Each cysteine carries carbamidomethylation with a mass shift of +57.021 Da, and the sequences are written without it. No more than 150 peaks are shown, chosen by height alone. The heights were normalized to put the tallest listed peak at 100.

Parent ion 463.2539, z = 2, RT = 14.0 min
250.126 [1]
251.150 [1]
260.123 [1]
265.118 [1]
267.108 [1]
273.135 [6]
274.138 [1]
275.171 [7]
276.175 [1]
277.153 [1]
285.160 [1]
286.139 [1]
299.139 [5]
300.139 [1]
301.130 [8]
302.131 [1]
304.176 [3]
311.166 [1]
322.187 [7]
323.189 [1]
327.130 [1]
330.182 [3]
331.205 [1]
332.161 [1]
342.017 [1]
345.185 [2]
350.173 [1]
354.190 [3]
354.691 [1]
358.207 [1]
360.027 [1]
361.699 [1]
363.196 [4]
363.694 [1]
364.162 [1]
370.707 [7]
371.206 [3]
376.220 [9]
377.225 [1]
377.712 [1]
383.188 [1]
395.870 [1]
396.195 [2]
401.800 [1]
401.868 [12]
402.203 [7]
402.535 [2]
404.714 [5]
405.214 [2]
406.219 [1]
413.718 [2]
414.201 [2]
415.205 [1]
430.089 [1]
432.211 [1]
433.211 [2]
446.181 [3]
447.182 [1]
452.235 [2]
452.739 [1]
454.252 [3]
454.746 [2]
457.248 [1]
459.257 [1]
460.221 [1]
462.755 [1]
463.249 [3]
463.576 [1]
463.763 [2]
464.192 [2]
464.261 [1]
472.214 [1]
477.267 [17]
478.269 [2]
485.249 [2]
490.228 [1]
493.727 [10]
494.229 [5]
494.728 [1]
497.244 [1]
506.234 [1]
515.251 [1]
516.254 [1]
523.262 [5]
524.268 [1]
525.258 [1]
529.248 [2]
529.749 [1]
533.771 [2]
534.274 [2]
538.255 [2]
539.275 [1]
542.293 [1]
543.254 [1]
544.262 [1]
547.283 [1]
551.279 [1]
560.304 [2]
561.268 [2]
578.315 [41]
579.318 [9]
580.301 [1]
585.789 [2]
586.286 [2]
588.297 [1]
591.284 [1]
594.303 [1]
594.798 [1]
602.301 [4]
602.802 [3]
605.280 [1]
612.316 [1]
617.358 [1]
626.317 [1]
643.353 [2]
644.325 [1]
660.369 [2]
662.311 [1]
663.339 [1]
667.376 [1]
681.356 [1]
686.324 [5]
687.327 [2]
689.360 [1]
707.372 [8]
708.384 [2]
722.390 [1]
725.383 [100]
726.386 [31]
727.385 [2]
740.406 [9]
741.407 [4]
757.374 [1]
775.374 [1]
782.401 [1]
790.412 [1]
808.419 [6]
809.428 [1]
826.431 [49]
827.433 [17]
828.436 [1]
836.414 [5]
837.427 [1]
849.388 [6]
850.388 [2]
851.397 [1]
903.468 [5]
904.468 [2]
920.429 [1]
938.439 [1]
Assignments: 260.12 (internal-TTG) | 275.17 (y3) | 276.18 (y3 isotope) | 330.18 (b3-H2O) | 332.16 (internal-TFT-H2O) | 350.17 (internal-TFT) | 354.19 (y7-H2O^2+) | 354.69 (y7-H2O^2+ isotope) | 358.21 (y4-H2O) | 363.20 (y7^2+) | 363.69 (y7^2+ isotope) | 376.22 (y4) | 377.23 (y4 isotope) | 404.71 (y8-H2O^2+) | 405.21 (y8-H2O^2+ isotope) | 413.72 (y8^2+) | 454.25 (precursor-H2O^2+) | 459.26 (y5-H2O) | 477.27 (y5) | 478.27 (y5 isotope) | 560.30 (y6-H2O) | 578.32 (y6) | 579.32 (y6 isotope) | 707.37 (y7-H2O) | 725.38 (y7) | 726.39 (y7 isotope) | 727.39 (y7 2nd isotope) | 808.42 (y8-H2O) | 809.43 (y8-H2O isotope) | 826.43 (y8) | 827.43 (y8 isotope) | 828.44 (y8 2nd isotope)
ID: VTFTTTGAK - firm
Molecular formula: C41H68N10O14 | Calculated monoisotopic mass: 924.4916 Da | Explained intensity: 59% | Backbone bonds with an ion: 6 of 8 | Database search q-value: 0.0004 | From protein: Cyclic nucleotide-binding domain protein (MXAN_6248, Q1CYZ6) | Protein positions: 73-81 | Organism: Myxococcus xanthus | Order not shown by the fragments: G7-K9

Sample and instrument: The specimen is from Myxococcus xanthus DK 1622. enzyme=trypsin. Measured on Orbitrap Exploris 480 (HCD).